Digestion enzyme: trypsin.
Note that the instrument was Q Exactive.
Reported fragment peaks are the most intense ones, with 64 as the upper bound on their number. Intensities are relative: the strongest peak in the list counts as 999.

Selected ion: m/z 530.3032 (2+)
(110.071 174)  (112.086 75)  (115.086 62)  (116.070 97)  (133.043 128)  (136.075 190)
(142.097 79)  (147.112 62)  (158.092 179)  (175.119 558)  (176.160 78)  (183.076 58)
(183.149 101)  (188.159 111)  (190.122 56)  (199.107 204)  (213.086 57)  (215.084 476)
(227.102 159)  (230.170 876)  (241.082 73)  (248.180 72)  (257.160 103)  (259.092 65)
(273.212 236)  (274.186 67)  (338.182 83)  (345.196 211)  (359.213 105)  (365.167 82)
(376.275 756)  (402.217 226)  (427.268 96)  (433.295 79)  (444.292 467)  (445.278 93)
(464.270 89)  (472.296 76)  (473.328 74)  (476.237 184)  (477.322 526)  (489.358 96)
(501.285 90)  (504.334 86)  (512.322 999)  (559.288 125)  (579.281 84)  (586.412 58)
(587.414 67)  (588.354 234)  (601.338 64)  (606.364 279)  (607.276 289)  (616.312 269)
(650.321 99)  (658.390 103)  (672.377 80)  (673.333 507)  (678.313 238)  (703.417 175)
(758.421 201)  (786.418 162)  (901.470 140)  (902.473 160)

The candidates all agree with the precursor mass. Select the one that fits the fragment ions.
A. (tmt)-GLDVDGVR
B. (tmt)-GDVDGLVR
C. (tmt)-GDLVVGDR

(B)

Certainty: 0.99
Explained peaks: immonium R-NH3 = 112.086; y1-NH3 = 158.092; y1 = 175.119; intact tag = 230.170; y2-NH3 = 257.160; y2 = 274.186; b2 = 402.217; y4-NH3 = 427.268; y4 = 444.292; b3 = 501.285; b4 = 616.312; y6 = 658.390; b5 = 673.333; a6 = 758.421; b6 = 786.418